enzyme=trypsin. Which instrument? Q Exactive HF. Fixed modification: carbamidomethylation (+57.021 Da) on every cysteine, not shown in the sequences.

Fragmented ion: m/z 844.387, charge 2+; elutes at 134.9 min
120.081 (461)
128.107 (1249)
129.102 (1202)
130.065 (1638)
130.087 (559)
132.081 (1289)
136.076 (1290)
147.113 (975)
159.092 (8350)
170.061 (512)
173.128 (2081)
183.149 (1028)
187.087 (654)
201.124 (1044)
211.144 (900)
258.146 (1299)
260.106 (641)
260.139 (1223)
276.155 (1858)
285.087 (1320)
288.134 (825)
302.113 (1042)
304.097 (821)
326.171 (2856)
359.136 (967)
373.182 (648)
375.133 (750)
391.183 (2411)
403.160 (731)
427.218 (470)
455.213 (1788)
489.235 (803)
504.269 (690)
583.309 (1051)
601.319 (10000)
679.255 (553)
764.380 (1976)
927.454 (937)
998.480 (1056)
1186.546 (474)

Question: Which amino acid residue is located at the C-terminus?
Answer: Lysine (K).

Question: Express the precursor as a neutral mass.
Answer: The calculation (m/z − 1.00728) × 2 returns 1686.759 Da.

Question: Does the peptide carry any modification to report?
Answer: Modifications to report: none.

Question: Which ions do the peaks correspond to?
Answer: 147.11 [y1]; 276.16 [y2]; 391.18 [y3]; 504.27 [y4]; 601.32 [y5]; 764.38 [y6]; 927.45 [y7]; 998.48 [y8]; 1186.55 [y10]; 201.12 [b2]; 129.10 [y1-H2O]; 130.09 [y1-NH3]; 258.15 [y2-H2O]; 583.31 [y5-H2O]; 173.13 [a2]; 183.15 [internal PL-CO]; 211.14 [internal PL]; 260.11 [internal GMA]; 260.14 [internal TW-CO]; 288.13 [internal TW]; 302.11 [internal WD]; 304.10 [internal DGM]; 326.17 [internal PLD]; 359.14 [internal WDG]; 375.13 [internal DGMA]; 403.16 [internal TWD]; 455.21 [internal PLDE]; 489.24 [internal YPLD]; 136.08 [Imm-Y]; 159.09 [Imm-W]

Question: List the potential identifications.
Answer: VTWDGMAYYPLDEK
Confidence in the match: 99%

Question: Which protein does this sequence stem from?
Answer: Outer membrane protein assembly factor BamA (yaeT, B4F262, Proteus mirabilis), residues 610 to 623.

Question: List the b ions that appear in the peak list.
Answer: b2.

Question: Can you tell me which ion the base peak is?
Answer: m/z 601.319: y5, the last 5 residues (PLDEK), charge 1+.

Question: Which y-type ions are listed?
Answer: y1, y2, y3, y4, y5, y6, y7, y8 and y10.